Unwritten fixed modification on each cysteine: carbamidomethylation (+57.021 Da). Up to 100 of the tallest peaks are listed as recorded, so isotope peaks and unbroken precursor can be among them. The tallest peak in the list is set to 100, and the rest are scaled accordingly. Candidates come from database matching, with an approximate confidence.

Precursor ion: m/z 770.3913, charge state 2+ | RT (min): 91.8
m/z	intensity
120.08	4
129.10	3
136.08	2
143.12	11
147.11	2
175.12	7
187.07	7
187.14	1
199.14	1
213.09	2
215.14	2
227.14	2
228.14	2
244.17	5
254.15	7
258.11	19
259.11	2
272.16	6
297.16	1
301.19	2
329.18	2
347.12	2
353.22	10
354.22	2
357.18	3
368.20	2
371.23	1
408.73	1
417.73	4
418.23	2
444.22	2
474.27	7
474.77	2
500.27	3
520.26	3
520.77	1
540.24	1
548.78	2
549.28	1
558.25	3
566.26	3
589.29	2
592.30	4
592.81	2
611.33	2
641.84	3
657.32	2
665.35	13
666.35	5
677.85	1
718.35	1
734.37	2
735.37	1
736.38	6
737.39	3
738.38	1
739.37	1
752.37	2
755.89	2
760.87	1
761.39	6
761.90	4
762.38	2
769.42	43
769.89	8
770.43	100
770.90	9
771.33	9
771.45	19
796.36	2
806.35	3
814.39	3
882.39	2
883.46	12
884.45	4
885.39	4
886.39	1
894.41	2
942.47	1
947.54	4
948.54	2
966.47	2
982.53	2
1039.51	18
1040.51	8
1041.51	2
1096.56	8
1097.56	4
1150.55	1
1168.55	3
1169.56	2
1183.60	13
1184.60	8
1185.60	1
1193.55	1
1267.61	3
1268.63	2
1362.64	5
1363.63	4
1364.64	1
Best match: DAAVSGGVFAPQQHR [very strong, 99%]
Formula: C66H102N22O21
Theoretical neutral mass: 1538.7590 Da
Precursor error: +5.9 ppm
Matched intensity: 27%
Bonds covered: 9 of 14
Measured neutral mass: 1538.768 Da
Order not shown by the fragments: D1-A2, P11-H14
Peak annotations:
y1	175.12
y5	665.35
y6	736.38
y7	883.46
y8	982.53
y10	1096.56
y10++	548.78
y11	1183.60
y11++	592.30
y12++	641.84
b2	187.07
b3	258.11
b4	357.18
b5	444.22
b7	558.25
b8	657.32
b7-H2O	540.24
a4	329.18
p-H2O++	761.39
int. APQ	297.16
imm F	120.08
b3 isotope	259.11
y10++ isotope	549.28
y5 isotope	666.35
p-H2O++ isotope	761.90
y10 isotope	1097.56
y11 isotope	1184.60
y11 2nd isotope	1185.60

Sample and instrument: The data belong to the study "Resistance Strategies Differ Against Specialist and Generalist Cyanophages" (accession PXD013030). The sample: organism: Synechococcus; treatment: cyanophage infection. The protease used was trypsin. Fragment spectra were generated by HCD and measured on Q Exactive.